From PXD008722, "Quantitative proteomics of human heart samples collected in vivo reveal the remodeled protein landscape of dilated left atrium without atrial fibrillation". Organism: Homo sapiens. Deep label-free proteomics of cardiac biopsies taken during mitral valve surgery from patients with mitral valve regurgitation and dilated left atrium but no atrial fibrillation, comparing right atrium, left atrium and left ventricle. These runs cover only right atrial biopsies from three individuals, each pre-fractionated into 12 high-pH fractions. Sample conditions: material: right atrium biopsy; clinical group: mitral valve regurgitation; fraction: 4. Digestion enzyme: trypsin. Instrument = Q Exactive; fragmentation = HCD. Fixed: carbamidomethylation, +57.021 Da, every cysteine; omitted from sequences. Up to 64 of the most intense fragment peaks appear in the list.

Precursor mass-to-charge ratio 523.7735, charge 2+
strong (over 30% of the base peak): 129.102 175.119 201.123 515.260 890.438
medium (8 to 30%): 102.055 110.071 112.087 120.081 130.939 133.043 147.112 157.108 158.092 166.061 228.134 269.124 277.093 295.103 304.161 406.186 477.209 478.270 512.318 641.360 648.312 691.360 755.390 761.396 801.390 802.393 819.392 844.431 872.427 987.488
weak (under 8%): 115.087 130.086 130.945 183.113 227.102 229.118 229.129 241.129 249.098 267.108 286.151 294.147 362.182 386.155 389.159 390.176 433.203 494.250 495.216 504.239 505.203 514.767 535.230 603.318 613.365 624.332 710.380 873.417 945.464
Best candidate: RELIECAR (prob. 99%)
Elemental formula: C42H75N15O14S | Monoisotopic mass: 1045.5339 Da | Matched intensity: 50% | Cleavages seen: 7 of 7 | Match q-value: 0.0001
Fragment annotation: [(102.055, "E immonium"), (112.087, "R-NH3 immonium"), (133.043, "C(cam) immonium"), (157.108, "y1-H2O+"), (158.092, "y1-NH3+"), (175.119, "y1+"), (229.129, "y2-NH3+"), (269.124, "b2-NH3+"), (286.151, "b2+"), (389.159, "y3-NH3+"), (406.186, "y3+"), (512.318, "b4+"), (514.767, "precursor-H2O++"), (515.260, "precursor-NH3++"), (535.230, "y4+"), (613.365, "a5+"), (624.332, "b5-NH3+"), (641.360, "b5+"), (648.312, "y5+"), (761.396, "y6+"), (801.390, "b6+"), (844.431, "a7+"), (872.427, "b7+"), (873.417, "y7-NH3+"), (890.438, "y7+")]